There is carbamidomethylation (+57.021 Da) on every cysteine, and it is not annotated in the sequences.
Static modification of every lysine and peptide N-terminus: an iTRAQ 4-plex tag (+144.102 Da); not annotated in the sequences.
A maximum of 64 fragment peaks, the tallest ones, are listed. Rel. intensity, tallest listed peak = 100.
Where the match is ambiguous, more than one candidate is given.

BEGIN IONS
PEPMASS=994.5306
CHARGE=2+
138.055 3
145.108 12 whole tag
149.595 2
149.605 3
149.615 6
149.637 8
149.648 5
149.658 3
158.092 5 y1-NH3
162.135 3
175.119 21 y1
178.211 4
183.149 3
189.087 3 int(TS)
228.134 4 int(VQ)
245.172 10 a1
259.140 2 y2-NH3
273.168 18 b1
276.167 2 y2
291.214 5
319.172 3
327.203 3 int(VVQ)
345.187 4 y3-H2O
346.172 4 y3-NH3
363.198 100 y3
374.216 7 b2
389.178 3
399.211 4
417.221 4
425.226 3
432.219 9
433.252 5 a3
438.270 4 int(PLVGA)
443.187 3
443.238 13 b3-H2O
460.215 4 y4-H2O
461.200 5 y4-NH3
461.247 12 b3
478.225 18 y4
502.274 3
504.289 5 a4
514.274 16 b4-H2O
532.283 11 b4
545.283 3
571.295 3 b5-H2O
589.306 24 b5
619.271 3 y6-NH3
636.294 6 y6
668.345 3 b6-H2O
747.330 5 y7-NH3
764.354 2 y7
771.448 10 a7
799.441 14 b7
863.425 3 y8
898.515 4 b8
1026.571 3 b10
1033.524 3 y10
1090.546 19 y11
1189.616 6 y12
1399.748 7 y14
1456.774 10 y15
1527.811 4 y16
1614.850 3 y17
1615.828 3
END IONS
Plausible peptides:
  QTSAGPLVGAVVQGTN[Deamidated]STR [99%]
Modified residues: deamidation on N16; Theoretical neutral mass: 1987.0456 Da; Mass error: +0.5 ppm; Intensity explained: 84%; From protein: Glycerol kinase 2 (Gk2, Q9WU65); Location: 6-24; Protein's organism: Mus musculus

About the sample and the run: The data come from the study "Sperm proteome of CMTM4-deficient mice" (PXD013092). Sample: Mus musculus. Conditions of this sample: material: sperm; itraq mix: Cmtm4 knockout and wild type. Proteins were proteolysed with trypsin. Acquired on Q Exactive.